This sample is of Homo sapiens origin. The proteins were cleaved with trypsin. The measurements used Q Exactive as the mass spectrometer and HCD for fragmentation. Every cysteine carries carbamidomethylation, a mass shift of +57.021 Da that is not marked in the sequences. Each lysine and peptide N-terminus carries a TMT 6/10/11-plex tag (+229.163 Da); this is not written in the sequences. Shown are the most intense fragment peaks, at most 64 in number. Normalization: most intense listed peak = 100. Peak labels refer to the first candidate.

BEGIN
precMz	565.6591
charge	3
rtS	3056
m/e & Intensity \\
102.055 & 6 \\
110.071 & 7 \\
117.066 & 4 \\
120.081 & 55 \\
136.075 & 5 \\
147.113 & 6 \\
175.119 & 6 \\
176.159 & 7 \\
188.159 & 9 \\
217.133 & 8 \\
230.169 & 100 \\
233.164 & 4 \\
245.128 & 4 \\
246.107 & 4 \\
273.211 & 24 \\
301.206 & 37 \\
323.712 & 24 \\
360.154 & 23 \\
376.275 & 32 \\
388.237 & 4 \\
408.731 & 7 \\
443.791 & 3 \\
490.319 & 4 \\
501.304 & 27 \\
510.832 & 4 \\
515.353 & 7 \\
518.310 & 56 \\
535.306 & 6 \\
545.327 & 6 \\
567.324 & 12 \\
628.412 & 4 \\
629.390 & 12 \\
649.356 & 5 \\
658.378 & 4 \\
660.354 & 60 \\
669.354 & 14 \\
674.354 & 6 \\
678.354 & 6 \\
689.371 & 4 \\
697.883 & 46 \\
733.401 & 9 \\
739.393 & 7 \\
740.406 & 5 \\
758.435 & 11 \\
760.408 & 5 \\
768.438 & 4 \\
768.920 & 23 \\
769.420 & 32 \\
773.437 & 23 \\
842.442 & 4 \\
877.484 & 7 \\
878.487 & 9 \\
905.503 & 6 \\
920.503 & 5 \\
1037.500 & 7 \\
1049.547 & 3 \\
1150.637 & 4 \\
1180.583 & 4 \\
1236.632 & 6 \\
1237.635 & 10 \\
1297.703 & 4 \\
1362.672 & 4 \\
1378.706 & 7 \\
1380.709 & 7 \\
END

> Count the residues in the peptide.
10 amino acid residues.

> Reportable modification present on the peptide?
No, there is none to report.

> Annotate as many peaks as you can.
m/z 376.28: y1 +K
m/z 323.71: y3++ +NR
m/z 388.24: y4++ +E
m/z 518.31: y6++ +LF
m/z 1150.64: y7 +D
m/z 1297.70: y8 +F
m/z 649.36: y8++
m/z 697.88: y9++ +P
m/z 301.21: b1 +A
m/z 545.33: b3 +PF
m/z 660.35: b4 +D
m/z 773.44: b5 +L
m/z 920.50: b6 +F
m/z 1049.55: b7 +E
m/z 515.35: y2-NH3
m/z 629.39: y3-NH3
m/z 758.44: y4-NH3
m/z 905.50: y5-NH3
m/z 689.37: y9-NH3++
m/z 273.21: a1
m/z 217.13: internal PF-CO
m/z 245.13: internal PF
m/z 360.15: internal PFD
m/z 102.06: immonium E
m/z 120.08: immonium F
m/z 230.17: whole tag

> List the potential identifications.
APFDLFENRK
How sure: 99%

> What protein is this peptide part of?
Heat shock protein HSP 90-alpha (HSP90AA1, P07900), residues 347 to 356.

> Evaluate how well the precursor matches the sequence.
The computed m/z is 565.6592; the error is therefore -0.2 ppm.